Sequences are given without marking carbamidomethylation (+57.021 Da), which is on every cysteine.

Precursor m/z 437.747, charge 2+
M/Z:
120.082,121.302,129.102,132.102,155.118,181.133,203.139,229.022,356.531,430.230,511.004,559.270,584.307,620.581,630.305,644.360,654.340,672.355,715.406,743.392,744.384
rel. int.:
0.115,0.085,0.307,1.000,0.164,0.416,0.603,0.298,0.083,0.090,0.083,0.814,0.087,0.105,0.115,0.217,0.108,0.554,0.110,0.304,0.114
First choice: KTEAEIAL
Confidence in the match: 0.99
Modifications: none; Chemical formula: C38H67N9O14; Intensity explained: 64%; Bonds covered: 4 of 7; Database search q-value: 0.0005; Order not shown by the fragments: K1-A4
Fragment annotation: y1 (132.102), y2 (203.139), b4 (430.230), b5 (559.270), a6 (644.360), b6-H2O (654.340), b6 (672.355), b7 (743.392)

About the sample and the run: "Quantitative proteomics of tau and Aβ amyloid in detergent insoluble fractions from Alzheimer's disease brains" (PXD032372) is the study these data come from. The sample was taken from Homo sapiens. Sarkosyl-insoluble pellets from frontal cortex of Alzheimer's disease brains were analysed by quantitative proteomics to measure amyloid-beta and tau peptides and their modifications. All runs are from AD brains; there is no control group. Experimental condition: material: frontal cortex; clinical group: Alzheimer's disease. Cleavage enzyme: Lys-N. Mass spectrometer: Orbitrap Eclipse. Fragmentation method: HCD.